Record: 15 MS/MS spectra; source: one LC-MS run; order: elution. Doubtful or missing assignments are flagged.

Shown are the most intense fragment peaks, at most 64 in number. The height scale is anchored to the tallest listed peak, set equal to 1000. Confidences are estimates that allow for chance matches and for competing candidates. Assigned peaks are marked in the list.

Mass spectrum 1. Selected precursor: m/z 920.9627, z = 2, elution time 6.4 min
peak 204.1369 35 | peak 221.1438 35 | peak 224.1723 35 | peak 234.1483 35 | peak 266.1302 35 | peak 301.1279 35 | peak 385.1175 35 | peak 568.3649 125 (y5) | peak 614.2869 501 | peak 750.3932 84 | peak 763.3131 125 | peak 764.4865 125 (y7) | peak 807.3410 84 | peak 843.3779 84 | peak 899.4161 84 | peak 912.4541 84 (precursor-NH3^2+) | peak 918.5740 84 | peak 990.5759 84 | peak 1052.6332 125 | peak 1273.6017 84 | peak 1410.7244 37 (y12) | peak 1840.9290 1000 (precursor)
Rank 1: TTLDENDC[Carbamidomethyl]KPVPPAKR
Estimated confidence: uncertain

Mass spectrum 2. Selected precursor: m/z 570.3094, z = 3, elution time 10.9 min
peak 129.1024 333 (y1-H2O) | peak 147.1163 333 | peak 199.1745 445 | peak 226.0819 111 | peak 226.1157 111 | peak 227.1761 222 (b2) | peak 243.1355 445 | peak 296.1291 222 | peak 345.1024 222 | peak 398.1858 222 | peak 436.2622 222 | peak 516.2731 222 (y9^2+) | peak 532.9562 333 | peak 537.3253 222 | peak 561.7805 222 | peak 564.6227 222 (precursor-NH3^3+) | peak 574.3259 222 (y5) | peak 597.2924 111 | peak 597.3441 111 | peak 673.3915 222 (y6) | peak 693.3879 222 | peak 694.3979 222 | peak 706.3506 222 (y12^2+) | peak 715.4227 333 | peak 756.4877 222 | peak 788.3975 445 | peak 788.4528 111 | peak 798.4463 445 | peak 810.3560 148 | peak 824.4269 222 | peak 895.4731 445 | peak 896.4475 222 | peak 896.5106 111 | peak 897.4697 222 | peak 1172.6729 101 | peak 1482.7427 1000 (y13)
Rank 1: ILADKHGWDVAEARK
Estimated confidence: probable
Matched intensity: 28%; Backbone bonds with an ion: 5 of 14

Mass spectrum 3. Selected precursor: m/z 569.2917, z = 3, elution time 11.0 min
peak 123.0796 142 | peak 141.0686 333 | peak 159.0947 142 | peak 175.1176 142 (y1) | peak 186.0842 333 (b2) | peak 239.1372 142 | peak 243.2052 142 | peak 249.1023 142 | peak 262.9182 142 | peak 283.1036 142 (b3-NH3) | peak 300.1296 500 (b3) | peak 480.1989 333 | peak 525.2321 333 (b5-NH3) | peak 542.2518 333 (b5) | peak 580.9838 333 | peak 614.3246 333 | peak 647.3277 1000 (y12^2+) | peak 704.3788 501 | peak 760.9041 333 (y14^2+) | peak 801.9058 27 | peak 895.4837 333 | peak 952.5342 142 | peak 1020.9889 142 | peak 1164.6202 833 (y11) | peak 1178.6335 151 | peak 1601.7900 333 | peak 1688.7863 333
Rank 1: NANLEPSDGRPPVPSR
Estimated confidence: probable
Matched intensity: 49%; Backbone bonds with an ion: 5 of 15

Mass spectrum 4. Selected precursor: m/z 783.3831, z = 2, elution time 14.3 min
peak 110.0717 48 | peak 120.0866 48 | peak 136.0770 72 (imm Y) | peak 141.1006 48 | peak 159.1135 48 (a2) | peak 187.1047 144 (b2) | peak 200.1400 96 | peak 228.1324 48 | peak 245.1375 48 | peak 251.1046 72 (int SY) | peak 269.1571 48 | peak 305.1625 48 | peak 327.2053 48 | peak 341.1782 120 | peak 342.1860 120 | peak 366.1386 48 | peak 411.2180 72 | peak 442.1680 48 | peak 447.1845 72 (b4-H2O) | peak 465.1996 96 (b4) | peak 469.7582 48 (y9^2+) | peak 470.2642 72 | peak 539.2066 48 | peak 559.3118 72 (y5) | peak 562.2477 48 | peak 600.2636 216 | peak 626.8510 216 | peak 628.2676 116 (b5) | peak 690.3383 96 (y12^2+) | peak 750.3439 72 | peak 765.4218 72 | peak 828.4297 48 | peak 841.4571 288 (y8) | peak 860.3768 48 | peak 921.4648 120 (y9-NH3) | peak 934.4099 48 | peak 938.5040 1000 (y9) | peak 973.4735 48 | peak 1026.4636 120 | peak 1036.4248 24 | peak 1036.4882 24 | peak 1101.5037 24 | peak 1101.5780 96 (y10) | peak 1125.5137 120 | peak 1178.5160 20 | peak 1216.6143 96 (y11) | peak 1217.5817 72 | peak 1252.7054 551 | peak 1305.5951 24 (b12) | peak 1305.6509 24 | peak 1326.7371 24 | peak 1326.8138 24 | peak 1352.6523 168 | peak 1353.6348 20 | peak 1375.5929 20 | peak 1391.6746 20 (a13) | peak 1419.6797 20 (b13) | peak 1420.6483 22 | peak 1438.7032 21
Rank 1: VSYDYPPANNAINK
Estimated confidence: secure
Matched intensity: 45%; Backbone bonds with an ion: 8 of 13

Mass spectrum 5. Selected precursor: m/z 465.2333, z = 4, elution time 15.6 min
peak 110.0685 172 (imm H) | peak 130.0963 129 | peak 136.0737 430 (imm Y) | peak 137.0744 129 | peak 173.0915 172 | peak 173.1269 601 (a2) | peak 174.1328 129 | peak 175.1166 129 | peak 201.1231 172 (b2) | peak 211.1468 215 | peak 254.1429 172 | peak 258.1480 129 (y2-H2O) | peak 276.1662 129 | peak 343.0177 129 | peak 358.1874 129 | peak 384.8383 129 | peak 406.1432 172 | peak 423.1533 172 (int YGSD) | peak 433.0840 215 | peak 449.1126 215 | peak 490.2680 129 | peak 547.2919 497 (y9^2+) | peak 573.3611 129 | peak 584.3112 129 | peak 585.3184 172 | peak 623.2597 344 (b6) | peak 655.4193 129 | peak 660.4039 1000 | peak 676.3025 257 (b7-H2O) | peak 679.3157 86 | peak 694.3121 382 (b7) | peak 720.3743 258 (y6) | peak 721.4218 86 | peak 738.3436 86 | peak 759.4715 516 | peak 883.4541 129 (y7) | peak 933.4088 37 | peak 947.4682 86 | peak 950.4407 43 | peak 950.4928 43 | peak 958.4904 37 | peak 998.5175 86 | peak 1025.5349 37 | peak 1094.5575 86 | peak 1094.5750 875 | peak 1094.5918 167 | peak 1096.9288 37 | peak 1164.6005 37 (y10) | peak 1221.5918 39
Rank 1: SLYGSDAAPLYHVHAEK
Estimated confidence: probable
Matched intensity: 37%; Backbone bonds with an ion: 6 of 16

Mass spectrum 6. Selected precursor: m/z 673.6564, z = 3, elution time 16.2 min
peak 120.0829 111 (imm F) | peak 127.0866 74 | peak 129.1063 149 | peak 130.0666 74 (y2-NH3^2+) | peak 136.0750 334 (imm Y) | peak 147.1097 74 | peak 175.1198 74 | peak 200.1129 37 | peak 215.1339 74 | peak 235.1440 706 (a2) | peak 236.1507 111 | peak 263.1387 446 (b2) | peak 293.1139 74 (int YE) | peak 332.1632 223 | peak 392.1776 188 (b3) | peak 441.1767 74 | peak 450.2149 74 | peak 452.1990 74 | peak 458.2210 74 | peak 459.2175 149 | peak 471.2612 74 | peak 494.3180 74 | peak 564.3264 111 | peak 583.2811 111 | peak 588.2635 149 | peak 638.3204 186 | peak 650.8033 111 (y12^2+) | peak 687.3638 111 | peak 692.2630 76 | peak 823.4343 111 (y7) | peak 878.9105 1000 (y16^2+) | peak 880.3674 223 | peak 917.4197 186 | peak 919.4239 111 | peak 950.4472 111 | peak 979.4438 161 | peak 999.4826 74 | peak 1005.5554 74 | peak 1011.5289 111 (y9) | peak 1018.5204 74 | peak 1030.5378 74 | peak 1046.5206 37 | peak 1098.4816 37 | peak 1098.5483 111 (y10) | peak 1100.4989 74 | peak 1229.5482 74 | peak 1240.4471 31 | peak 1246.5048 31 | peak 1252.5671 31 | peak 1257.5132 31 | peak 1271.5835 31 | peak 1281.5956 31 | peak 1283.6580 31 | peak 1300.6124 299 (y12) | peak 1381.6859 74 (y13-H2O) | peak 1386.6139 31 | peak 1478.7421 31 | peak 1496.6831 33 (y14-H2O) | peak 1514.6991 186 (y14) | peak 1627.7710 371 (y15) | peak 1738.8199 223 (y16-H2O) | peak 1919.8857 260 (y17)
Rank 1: VYEIDVDSSTSGSQFKEK
Estimated confidence: probable
Matched intensity: 56%; Backbone bonds with an ion: 8 of 17

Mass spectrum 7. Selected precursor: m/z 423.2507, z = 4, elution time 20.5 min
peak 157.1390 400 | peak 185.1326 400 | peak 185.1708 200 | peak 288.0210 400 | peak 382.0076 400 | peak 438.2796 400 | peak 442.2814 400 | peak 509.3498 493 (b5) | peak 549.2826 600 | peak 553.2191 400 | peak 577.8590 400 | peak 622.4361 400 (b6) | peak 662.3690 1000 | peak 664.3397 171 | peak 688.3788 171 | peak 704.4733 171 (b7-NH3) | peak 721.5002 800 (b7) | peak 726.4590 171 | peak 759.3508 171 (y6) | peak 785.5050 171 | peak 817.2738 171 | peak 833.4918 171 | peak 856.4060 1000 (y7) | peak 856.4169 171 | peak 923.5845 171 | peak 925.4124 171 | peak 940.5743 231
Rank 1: VKPIAIVIPNEGHFR
Estimated confidence: probable
Matched intensity: 31%; Backbone bonds with an ion: 5 of 14

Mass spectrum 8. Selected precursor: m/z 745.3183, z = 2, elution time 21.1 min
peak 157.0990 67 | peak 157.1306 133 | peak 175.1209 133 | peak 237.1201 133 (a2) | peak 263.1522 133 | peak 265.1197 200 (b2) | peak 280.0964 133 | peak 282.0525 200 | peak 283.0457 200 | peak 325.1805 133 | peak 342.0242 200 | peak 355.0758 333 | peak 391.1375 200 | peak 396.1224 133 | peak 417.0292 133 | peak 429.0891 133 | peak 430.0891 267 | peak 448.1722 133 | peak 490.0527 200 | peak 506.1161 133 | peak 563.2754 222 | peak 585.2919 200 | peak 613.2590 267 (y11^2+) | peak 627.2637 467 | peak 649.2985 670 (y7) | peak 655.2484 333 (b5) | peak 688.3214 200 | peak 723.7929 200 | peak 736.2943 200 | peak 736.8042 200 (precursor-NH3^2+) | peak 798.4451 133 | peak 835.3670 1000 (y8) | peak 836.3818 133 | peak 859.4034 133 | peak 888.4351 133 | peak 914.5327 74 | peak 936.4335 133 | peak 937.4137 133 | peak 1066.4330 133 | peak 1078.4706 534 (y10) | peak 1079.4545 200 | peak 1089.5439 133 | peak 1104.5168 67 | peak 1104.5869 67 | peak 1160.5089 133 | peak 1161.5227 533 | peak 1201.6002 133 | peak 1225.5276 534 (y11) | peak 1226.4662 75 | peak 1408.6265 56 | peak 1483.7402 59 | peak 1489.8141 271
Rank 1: TYM[Oxidation]GWWGSM[Oxidation]GGPK
Estimated confidence: probable
Matched intensity: 35%; Backbone bonds with an ion: 4 of 12

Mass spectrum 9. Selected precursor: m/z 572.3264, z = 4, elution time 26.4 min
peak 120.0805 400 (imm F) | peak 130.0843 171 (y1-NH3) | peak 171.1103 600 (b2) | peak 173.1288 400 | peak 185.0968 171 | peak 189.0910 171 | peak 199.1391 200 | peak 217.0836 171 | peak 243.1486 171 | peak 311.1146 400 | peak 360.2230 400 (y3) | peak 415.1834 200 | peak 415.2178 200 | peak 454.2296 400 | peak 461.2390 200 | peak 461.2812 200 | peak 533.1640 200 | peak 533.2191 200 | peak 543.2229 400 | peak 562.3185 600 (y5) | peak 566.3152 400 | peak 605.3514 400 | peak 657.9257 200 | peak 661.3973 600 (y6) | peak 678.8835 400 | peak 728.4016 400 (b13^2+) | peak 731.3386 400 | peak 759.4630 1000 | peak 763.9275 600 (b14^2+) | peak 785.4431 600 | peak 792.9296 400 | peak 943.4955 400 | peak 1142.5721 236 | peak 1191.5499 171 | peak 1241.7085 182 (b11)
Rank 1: AVVWKPFKGEVVDAVVTTVNK
Estimated confidence: probable
Matched intensity: 32%; Backbone bonds with an ion: 7 of 20

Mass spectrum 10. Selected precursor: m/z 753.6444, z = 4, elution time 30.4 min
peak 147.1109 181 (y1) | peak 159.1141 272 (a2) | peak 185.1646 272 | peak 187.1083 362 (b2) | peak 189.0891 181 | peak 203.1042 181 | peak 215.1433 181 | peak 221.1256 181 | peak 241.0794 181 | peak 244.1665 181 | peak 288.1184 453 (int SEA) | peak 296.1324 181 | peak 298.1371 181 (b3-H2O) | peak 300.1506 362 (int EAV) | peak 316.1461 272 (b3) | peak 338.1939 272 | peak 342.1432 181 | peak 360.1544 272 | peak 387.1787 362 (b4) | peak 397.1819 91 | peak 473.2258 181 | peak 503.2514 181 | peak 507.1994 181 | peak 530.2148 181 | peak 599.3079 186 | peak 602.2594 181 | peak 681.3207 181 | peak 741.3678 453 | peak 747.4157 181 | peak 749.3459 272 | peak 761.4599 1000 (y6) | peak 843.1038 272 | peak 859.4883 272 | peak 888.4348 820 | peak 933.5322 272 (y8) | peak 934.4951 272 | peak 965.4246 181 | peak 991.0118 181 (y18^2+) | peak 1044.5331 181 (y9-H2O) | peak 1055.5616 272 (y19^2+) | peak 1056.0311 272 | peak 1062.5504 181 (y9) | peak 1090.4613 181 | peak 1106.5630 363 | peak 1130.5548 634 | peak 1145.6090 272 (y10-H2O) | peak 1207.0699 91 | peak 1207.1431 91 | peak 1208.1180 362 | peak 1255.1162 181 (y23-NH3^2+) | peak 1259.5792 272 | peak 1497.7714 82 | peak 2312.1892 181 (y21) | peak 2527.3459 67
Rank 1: VSEAVLTTTEALATKDFATEGDPTIFRK
Estimated confidence: probable
Matched intensity: 37%; Backbone bonds with an ion: 10 of 27

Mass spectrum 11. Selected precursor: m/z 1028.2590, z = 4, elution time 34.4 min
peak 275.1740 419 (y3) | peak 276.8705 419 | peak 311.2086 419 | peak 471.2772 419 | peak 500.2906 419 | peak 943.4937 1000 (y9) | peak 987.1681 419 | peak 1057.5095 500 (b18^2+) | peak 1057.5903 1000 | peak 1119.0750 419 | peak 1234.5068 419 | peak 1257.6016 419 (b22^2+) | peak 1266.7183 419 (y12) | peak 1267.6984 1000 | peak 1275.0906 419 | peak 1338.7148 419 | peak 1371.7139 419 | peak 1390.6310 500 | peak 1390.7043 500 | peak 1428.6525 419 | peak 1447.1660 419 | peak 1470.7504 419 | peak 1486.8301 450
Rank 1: HQWENQDKNPLPSDIPDVDEVGATSAPLLSASYFIGAK
Estimated confidence: uncertain

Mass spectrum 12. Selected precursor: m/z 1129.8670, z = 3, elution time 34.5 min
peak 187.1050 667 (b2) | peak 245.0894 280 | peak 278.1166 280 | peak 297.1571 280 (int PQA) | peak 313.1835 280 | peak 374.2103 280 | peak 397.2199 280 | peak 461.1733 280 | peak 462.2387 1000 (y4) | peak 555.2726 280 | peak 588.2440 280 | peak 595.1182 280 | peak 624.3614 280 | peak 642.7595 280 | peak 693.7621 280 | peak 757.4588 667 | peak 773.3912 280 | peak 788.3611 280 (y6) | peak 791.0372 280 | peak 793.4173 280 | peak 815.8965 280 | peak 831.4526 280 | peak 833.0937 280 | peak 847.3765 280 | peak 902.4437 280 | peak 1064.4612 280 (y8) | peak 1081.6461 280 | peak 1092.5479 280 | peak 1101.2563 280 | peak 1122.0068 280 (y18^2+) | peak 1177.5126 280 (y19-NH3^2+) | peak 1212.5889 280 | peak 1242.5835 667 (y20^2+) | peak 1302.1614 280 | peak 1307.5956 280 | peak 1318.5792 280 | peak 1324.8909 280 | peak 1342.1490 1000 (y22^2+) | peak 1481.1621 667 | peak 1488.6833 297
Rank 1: SVIQNYAQLQEDPQAFTDKFFEYYPM[Oxidation]AK
Estimated confidence: probable
Matched intensity: 33%; Backbone bonds with an ion: 7 of 27

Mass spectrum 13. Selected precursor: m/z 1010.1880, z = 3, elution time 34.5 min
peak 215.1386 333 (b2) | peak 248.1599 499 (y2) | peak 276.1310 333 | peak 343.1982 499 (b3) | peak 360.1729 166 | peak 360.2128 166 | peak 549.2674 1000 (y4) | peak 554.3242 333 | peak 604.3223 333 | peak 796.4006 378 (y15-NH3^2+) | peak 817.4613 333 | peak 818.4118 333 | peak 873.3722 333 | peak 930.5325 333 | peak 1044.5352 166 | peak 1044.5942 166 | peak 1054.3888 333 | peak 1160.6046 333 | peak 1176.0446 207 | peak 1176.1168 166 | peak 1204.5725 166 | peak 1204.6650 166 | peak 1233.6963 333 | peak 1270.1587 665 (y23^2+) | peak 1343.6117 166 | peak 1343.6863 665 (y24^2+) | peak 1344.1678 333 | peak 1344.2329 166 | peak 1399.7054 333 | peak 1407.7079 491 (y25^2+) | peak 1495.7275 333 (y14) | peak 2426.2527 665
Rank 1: TLQFNPLQEHVLLSGGSNGQIFVWDTK
Estimated confidence: uncertain

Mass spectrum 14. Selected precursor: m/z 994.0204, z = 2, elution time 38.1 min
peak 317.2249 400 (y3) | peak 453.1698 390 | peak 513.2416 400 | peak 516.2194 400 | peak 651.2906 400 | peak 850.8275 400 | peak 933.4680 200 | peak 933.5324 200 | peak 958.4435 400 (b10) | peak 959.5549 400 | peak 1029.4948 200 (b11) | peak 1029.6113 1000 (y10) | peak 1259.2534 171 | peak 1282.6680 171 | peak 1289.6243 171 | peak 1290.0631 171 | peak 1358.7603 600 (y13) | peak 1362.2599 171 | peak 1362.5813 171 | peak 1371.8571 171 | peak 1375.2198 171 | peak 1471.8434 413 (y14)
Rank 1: AENGGSLTDIATAENILGKL
Estimated confidence: uncertain

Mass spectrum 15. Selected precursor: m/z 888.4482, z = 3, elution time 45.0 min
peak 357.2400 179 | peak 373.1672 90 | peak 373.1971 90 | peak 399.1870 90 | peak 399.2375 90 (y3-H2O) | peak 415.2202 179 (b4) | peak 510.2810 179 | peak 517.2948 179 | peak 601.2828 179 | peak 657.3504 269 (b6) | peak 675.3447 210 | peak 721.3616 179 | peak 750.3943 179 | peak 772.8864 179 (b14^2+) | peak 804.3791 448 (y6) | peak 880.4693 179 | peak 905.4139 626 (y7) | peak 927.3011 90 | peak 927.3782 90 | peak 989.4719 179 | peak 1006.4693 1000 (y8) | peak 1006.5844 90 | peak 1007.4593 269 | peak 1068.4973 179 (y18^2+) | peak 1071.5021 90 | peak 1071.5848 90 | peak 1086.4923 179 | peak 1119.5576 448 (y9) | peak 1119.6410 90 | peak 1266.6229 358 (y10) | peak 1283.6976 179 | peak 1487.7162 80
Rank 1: ATELLELYHAAANFITTEEELER
Estimated confidence: probable
Matched intensity: 54%; Backbone bonds with an ion: 8 of 22

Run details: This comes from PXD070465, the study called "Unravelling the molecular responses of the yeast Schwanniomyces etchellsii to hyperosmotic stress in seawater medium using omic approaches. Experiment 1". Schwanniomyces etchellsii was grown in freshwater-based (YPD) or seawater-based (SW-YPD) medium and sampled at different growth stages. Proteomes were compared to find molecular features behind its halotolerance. Conditions of this sample: organism: Schwanniomyces etchellsii; strain: CECT 11406; material: yeast cells. enzyme=trypsin. Instrument used: TripleTOF 6600+.